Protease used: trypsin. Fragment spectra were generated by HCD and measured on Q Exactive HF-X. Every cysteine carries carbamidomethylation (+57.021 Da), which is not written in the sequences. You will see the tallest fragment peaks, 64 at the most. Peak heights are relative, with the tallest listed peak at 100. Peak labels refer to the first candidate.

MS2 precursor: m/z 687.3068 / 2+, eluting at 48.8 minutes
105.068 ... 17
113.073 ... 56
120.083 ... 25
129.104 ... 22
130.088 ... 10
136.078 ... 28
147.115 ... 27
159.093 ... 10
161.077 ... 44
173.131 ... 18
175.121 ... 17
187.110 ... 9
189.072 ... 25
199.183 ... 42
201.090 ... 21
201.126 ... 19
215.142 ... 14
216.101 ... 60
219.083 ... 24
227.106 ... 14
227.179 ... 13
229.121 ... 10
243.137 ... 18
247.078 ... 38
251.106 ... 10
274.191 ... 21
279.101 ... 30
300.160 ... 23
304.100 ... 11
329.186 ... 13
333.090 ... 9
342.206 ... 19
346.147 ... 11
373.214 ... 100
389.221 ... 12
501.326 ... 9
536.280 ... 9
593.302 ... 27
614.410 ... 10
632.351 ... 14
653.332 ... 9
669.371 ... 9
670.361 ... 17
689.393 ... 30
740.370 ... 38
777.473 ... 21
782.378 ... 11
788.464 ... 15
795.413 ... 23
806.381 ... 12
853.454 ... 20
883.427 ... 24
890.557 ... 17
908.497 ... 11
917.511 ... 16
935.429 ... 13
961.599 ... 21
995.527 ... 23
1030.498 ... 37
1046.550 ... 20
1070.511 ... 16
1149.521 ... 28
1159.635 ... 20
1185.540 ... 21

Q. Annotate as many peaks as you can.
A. 120.083 [immonium F], 129.104 [y1-H2O], 130.088 [y1-NH3], 136.078 [immonium Y], 147.115 [y1], 161.077 [a2], 189.072 [b2], 304.100 [b3], 333.090 [int. DGC], 373.214 [y3], 536.280 [y4], 593.302 [y5], 740.370 [y6], 853.454 [y7], 1070.511 [y9], 1185.540 [y10]

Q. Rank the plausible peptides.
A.
- GMDGCLFGYPEK (99%)